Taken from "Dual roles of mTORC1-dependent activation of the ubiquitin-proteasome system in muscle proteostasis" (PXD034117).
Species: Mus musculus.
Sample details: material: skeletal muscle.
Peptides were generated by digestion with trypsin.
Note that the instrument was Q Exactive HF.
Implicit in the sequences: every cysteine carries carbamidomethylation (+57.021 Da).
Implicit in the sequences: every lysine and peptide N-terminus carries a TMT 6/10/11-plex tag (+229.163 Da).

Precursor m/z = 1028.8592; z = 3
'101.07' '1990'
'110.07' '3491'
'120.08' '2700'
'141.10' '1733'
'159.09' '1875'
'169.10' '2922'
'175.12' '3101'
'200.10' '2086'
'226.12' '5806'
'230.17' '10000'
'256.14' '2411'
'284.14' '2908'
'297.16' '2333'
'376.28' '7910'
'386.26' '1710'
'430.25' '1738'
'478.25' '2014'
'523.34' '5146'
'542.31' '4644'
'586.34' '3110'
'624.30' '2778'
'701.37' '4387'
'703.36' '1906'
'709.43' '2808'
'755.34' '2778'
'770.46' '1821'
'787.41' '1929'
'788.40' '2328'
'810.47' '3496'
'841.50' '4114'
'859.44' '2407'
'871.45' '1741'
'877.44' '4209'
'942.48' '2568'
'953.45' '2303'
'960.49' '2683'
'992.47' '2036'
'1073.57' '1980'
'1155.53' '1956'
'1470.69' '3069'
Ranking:
- AEVGNSATLSCEVAQAQTEVTWFK [0.90]
Modified residues: only the fixed ones
Calculated monoisotopic mass: 3083.5639 Da
Precursor error: -2.6 ppm
Matched intensity: 35%
Cleavages seen: 6 of 23
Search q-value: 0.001
From protein: Obscurin (Obscn, A2AAJ9)
Residues: 1151-1174
Order not fixed by the main ion series: A1-E2, V3-G4, N5-V20
Peak annotations: imm Q 101.07; imm F 120.08; imm W 159.09; tag ion 230.17; y1+ 376.28; b2+ 430.25; y2+ 523.34; b4+ 586.34; y3+ 709.43; y4+ 810.47; b8-NH3+ 942.48